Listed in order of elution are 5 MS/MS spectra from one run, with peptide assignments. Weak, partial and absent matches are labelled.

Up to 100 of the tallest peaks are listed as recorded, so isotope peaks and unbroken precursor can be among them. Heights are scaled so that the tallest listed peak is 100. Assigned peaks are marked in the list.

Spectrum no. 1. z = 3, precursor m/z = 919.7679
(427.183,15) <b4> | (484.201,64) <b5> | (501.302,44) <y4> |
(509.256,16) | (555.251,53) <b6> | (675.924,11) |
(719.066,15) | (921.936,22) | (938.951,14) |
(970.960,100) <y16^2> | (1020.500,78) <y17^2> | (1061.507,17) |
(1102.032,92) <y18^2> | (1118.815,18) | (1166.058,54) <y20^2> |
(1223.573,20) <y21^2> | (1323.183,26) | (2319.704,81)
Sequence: [-17.0265]-QSLDGAYVVNNHETQNM[+15.9949]NELPEKK, 90%
Modifications: cyclisation to pyroglutamate on the N-terminus and oxidation on M17
Monoisotopic mass: 2756.2712 Da
Error: +3.9 ppm
Bond coverage: 7 of 23
Precursor neutral mass: 2756.282 Da

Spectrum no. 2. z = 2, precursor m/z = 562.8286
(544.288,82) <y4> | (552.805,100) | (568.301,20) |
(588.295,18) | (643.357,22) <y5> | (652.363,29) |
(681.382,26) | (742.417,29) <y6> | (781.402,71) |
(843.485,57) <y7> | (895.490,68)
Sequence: APLTVVPNWK, 90%
Modifications: none
Monoisotopic mass: 1123.6390 Da
Error: +3.3 ppm
Bond coverage: 4 of 9
Precursor neutral mass: 1123.643 Da

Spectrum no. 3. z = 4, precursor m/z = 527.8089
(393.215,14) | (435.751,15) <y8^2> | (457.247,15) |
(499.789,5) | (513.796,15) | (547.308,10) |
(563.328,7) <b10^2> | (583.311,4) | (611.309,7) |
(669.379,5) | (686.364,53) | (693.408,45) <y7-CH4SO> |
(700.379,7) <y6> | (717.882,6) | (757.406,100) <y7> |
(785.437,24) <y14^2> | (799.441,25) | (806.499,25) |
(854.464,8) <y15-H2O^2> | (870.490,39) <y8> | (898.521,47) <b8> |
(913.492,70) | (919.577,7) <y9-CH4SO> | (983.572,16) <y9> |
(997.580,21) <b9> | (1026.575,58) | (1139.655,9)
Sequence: VLGLRPFDVQLIGGM[+15.9949]VLHK, 90%
Modifications: oxidation on M15
Monoisotopic mass: 2107.1976 Da
Error: +4.2 ppm
Bond coverage: 7 of 18
Precursor neutral mass: 2107.206 Da

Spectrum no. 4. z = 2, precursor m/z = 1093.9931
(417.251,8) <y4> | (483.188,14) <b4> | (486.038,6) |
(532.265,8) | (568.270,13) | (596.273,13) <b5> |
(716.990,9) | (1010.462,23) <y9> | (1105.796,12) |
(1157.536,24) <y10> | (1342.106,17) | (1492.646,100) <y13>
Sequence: GDYFLVGYDFPSYMDAQAK, 90%
Modifications: none
Monoisotopic mass: 2185.9667 Da
Error: +2.3 ppm
Bond coverage: 6 of 18
Precursor neutral mass: 2185.972 Da

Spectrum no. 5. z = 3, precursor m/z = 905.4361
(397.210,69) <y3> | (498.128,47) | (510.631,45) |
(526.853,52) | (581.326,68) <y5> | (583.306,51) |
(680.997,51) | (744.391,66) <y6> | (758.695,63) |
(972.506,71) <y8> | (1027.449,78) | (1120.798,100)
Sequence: AVPAEPMSWEVSEELSDLYAIYSK, 60%; alternatively something else, 40%
Precursor neutral mass: 2713.286 Da

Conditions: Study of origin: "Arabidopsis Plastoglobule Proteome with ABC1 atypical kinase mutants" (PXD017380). Taxonomy: Arabidopsis thaliana. Sample conditions: strain: Col-0; time: 2.5 weeks growth; medium: soil, 16 hour photoperiod. The digesting enzyme was trypsin. The mass spectrometer was Q Exactive.